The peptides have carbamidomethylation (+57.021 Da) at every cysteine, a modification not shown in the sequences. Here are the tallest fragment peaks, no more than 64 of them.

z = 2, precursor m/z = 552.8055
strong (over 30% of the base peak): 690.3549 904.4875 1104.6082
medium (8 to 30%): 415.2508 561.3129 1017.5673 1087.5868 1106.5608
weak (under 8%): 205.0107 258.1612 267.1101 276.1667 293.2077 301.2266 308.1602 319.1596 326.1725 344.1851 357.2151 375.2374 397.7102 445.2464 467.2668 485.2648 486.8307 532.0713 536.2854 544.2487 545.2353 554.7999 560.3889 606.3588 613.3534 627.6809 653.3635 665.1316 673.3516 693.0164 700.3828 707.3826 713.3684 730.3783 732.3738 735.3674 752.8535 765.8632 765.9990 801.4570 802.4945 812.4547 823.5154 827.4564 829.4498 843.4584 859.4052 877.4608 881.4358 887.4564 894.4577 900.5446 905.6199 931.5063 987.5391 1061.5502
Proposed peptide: SLK(hib)EWVTR - fairly high, 90%
Modified residues: hydroxyisobutyrylation on K3
Elemental formula: C50H81N13O15
Precursor error: -1.0 ppm
Backbone bonds with an ion: 6 of 7
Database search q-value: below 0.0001
Source protein: E3 ubiquitin-protein ligase RNF213 (Rnf213, E9Q555)
Location: 3545-3552
Organism: Mus musculus
Observed mass: 1103.596 Da
Residues the ladder does not order: T7-R8
Ion assignments: 258.16 y2-H2O; 276.17 y2; 375.24 y3; 415.25 b3; 561.31 y4; 690.35 y5; 730.38 b5; 829.45 b6; 887.46 y6-NH3; 904.49 y6; 1017.57 y7; 1104.61 prec

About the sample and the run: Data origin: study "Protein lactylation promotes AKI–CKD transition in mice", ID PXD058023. The sample material stems from Mus musculus. Proteins were proteolysed with trypsin. Instrument = timsTOF Pro. Processing: isotope clusters collapsed and converted to charge 1; other peaks left as measured.